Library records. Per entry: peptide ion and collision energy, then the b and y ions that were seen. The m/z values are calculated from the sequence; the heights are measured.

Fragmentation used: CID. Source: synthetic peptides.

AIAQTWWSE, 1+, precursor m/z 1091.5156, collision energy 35
421.1718 [0.03] y3+
485.2718 [0.06] b5+
607.2511 [0.07] y4+
671.3511 [0.56] b6+
708.2988 [0.26] y5+
836.3574 [0.18] y6+
857.4304 [1.00] b7+
907.3945 [0.29] y7+
944.4625 [0.46] b8+

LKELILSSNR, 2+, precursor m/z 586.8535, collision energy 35
242.1863 [0.19] b2+
289.1619 [0.03] y2+
299.2021 [0.02] b5++
355.7442 [0.03] b6++
371.2289 [0.23] b3+
376.1939 [0.15] y3+
399.2602 [0.12] b7++
463.2259 [0.58] y4+
466.2640 [0.03] y8++
484.3130 [0.21] b4+
499.7977 [0.01] b9++
530.3115 [0.26] y9++
576.3100 [0.86] y5+
597.3970 [0.26] b5+
689.3940 [0.55] y6+
710.4811 [0.34] b6+
797.5131 [0.11] b7+
802.4781 [0.43] y7+
884.5452 [0.03] b8+
931.5208 [1.00] y8+
998.5881 [0.01] b9+

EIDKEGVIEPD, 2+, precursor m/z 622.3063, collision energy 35
231.0975 [0.47] y2+
243.1339 [0.04] b2+
358.1609 [0.02] b3+
360.1401 [0.14] y3+
443.7295 [0.02] y8++
473.2242 [0.06] y4+
486.2558 [0.03] b4+
507.2611 [0.04] b9++
555.7875 [0.19] b10++
557.7850 [0.03] y10++
572.2926 [0.04] y5+
615.2985 [0.03] b5+
672.3199 [0.03] b6+
758.3567 [0.04] y7+
771.3883 [0.17] b7+
884.4724 [0.45] b8+
886.4517 [0.05] y8+
1001.4786 [0.18] y9+
1013.5150 [1.00] b9+

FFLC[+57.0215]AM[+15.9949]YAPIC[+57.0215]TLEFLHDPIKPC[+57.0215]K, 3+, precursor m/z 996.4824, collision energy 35
295.1441 [0.04] b2+
404.1962 [0.10] y3+
408.2282 [0.04] b3+
497.7606 [0.03] y8++
532.2912 [0.07] y4+
554.3026 [0.01] y9++
568.2588 [0.05] b4+
627.8368 [0.02] y10++
639.2960 [0.07] b5+
645.3752 [0.02] y5+
692.3581 [0.01] y11++
742.4280 [0.29] y6+
748.9001 [0.01] y12++
786.3314 [0.09] b6+
799.4240 [0.02] y13++
857.4550 [0.08] y7+
879.4393 [0.06] y14++
935.9813 [0.03] y15++
949.3947 [0.16] b7+
984.5077 [0.55] y16++
1020.4318 [0.99] b8+
1065.9961 [0.02] b17++
1101.5580 [0.84] y18++
1107.5979 [0.28] y9+
1117.4845 [0.02] b9+
1123.5096 [0.09] b18++
1175.0757 [0.77] y19++
1210.5942 [1.00] y20++
1228.5780 [0.07] b20++
1230.5686 [0.02] b10+
1254.6664 [0.04] y10+
1290.6095 [0.67] y21++
1292.6255 [0.11] b21++
1347.1515 [0.28] y22++
1383.7090 [0.02] y11+
1390.5992 [0.04] b11+
1420.6858 [0.01] y23++
1421.1672 [0.01] b23++
1491.6470 [0.02] b12+

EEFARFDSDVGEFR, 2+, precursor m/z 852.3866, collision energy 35
322.1874 [0.25] y2+
491.7169 [0.02] b8++
508.2514 [0.04] y4+
607.3198 [1.00] y5+
614.2913 [0.02] y10++
633.2991 [0.04] b5+
649.8098 [0.02] y11++
722.3468 [0.02] y6+
723.3441 [0.45] y12++
780.3675 [0.02] b6+
787.8654 [0.19] y13++
809.3788 [0.53] y7+
895.3945 [0.50] b7+
924.4058 [0.07] y8+
982.4265 [0.02] b8+
1071.4741 [0.14] y9+
1097.4534 [0.95] b9+
1196.5219 [0.04] b10+
1253.5433 [0.04] b11+
1382.5859 [0.29] b12+
1529.6543 [0.04] b13+

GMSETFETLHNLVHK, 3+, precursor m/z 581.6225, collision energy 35
189.0692 [0.02] b2+
405.1439 [0.01] b4+
481.2825 [0.02] y8++
545.8038 [0.01] y9++
567.2502 [0.01] b10++
619.3380 [0.06] y10++
669.8619 [0.12] y11++
734.3832 [0.07] y12++
747.4260 [0.02] y6+
777.8992 [1.00] y13++
798.8774 [0.01] b14++

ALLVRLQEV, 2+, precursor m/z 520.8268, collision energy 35
185.1284 [0.24] b2+
247.1288 [0.16] y2+
298.2125 [0.28] b3+
333.7367 [0.11] b6++
375.1874 [0.08] y3+
397.2809 [0.19] b4+
397.7660 [0.05] b7++
428.7662 [0.78] y7++
462.2873 [1.00] b8++
485.3082 [0.06] y8++
488.2715 [0.14] y4+
553.3820 [0.19] b5+
644.3726 [0.40] y5+
666.4661 [0.16] b6+
743.4410 [0.53] y6+
794.5247 [0.87] b7+
856.5251 [0.66] y7+
923.5673 [0.13] b8+